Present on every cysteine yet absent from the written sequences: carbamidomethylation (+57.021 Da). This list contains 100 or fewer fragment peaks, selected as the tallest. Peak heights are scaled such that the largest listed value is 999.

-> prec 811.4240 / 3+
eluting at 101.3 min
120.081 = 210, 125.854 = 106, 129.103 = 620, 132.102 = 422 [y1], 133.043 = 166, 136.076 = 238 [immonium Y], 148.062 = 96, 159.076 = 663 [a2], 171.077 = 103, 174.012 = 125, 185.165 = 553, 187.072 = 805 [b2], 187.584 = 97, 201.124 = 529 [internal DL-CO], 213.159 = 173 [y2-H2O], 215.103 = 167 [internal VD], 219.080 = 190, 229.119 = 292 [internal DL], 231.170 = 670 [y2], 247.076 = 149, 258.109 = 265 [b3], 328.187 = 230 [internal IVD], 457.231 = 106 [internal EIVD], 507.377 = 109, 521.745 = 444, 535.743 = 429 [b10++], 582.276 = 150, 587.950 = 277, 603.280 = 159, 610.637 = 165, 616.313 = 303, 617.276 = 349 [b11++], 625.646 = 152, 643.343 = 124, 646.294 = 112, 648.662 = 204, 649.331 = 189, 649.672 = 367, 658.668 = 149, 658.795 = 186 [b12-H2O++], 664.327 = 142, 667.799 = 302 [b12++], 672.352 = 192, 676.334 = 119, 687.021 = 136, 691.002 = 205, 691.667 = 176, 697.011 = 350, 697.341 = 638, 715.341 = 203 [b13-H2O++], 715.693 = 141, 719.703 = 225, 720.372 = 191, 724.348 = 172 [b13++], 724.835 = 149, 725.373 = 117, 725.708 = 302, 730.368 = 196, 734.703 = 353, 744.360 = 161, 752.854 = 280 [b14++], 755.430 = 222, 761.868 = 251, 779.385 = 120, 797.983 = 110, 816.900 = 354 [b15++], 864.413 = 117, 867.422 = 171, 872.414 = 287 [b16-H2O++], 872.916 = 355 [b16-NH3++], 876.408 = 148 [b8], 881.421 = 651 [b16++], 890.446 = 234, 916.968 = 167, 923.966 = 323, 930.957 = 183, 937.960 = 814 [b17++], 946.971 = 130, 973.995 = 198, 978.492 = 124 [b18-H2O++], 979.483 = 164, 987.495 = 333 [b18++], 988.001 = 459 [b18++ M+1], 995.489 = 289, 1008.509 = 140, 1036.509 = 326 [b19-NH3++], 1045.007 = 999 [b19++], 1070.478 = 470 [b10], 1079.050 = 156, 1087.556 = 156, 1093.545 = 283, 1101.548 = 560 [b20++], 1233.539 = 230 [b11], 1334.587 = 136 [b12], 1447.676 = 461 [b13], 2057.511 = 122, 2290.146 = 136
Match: DAANNYARGHYTIGKEIVDLVL
Estimated confidence: 99%
Modifications: none; Formula: C108H170N30O34; Monoisotopic mass: 2431.2496 Da; Mass error: +0.2 ppm; Explained intensity: 51%; Bonds covered: 15 of 21; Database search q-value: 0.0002; Measured neutral mass: 2431.250 Da; Order not shown by the fragments: D1-A2, N4-R8, G9-H10

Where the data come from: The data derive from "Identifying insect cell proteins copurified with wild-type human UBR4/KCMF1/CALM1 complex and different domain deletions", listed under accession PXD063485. Organism of origin: Trichoplusia ni. Experimental condition: strain: High Five cells; material: purified recombinant human UBR4/KCMF1/CALM1 complex with copurified insect proteins; extract: HisTrap affinity and size-exclusion purification. Proteins were subjected to digestion with Asp-N. These are HCD spectra acquired on Orbitrap Exploris 480.